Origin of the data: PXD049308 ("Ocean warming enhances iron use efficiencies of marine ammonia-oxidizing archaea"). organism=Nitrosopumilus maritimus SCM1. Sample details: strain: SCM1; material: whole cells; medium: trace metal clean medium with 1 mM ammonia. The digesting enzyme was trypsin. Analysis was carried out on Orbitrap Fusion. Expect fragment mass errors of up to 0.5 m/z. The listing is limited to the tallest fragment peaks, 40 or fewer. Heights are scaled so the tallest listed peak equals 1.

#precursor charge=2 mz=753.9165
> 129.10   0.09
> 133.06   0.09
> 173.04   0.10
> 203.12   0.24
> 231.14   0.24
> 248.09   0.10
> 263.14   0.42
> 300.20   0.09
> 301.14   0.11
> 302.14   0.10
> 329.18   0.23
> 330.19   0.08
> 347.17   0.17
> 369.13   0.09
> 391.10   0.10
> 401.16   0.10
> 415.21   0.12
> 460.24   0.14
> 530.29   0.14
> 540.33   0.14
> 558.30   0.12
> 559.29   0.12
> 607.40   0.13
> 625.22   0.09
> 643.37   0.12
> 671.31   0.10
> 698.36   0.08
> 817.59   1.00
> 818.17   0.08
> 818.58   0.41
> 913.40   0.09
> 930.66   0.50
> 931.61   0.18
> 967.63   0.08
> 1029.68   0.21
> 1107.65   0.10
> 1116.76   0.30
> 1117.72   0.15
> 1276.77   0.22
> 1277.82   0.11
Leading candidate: TEC[Carbamidomethyl]SVIPIFSLLK
Confidence: 0.95
Formula: C69H115N15O20S
Backbone bonds with an ion: 6 of 12
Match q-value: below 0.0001
Protein: DEAD/DEAH box helicase domain protein (Nmar_0088, A9A127)
Taxon: Nitrosopumilus maritimus
Residues the ladder does not order: T1-E2, P7-I8, F9-K13
Fragment assignments:
mz,ion
129.10,y1-18
203.12,a2
231.14,b2
391.10,b3
460.24,b4-18 or y4
559.29,b5-18
607.40,y5
817.59,y7
930.66,y8
931.61,y8 iso1
1029.68,y9
1116.76,y10
1117.72,y10 iso1
1276.77,y11
1277.82,y11 iso1